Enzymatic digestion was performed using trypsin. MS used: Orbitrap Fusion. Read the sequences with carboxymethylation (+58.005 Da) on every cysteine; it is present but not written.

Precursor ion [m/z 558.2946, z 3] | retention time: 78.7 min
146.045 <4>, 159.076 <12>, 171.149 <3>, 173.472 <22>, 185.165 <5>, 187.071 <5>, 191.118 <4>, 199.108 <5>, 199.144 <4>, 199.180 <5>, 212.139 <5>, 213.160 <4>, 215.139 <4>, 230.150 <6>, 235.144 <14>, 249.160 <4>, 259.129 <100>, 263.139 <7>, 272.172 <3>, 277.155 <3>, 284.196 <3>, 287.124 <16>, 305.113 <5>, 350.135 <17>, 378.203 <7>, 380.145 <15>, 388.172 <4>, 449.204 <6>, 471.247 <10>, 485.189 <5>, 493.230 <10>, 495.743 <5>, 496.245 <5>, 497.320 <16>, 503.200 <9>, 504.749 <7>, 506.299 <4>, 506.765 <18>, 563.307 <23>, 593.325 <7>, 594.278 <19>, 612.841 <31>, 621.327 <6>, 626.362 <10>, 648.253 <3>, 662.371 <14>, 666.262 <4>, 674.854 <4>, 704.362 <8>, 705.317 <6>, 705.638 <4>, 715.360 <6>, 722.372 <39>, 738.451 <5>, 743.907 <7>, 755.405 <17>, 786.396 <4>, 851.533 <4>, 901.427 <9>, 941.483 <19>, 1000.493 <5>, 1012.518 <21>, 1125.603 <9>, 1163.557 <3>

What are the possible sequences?
1) DAYVVLAWEEPKPR (prob. 99%)

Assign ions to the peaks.
- 159.076: a(2)
- 187.071: b(2)
- 249.160: y(4)++
- 272.172: y(2)
- 284.196: int VLA
- 350.135: b(3)
- 378.203: y(6)++
- 449.204: b(4)
- 471.247: y(7)++
- 497.320: y(4)
- 506.765: y(8)++
- 563.307: y(9)++
- 612.841: y(10)++
- 626.362: y(5)
- 662.371: y(11)++
- 743.907: y(12)++
- 755.405: y(6)
- 941.483: y(7)
- 1012.518: y(8)
- 1125.603: y(9)

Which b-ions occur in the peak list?
b2, b3 and b4.

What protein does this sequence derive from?
Myomesin-3 (MYOM3, A0A4X1VZ22), residues 673 to 686; it is shared, with other genes numbering 1.

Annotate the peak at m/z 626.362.
m/z 626.362 represents y(5), namely the last 5 residues (EPKPR), charge 1+.